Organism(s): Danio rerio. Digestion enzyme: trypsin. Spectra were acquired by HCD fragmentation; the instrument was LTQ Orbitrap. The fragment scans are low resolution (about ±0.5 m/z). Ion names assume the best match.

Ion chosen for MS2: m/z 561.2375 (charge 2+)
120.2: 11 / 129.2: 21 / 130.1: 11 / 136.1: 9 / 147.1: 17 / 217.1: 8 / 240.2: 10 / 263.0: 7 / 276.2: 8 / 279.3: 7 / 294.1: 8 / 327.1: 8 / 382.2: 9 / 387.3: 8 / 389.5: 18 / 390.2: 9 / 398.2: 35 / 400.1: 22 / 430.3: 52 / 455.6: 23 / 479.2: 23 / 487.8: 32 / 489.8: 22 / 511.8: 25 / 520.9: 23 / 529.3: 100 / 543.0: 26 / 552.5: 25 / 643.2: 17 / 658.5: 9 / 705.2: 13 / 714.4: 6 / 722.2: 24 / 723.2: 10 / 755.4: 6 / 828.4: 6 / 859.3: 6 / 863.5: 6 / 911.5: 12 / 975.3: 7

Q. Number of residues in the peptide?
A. The peptide has 9 residues.

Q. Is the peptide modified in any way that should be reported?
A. Yes. Mods: oxidation on M8.

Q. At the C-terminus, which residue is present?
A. Lysine [K].

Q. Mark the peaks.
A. y7^2 at 430.3 | y8^2 at 487.8 | precursor-H2O^2 at 552.5 | y6 at 722.2 | y4 at 479.2 | b3 at 400.1 | b5 at 643.2 | y1 at 147.1 | y6-NH3 at 705.2 | y6 iso1 at 723.2 | y4^2 at 240.2 | b3-H2O at 382.2 | y3-H2O at 390.2 | y2-H2O at 276.2 | y2 at 294.1 | b8 at 975.3 | b2 at 263.0 | b7 at 828.4 | b6 at 714.4 | y7 at 859.3

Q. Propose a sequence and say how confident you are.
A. FDHNEANM(ox)K
Match probability: 99%

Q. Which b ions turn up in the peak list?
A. b2, b3, b5, b6, b7 and b8.

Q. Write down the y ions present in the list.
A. y1, y2, y4, y6, y7 and y8.

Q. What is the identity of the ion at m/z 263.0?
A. Identity of m/z 263.0: b2 - the first 2 residues (FD), charge 1+.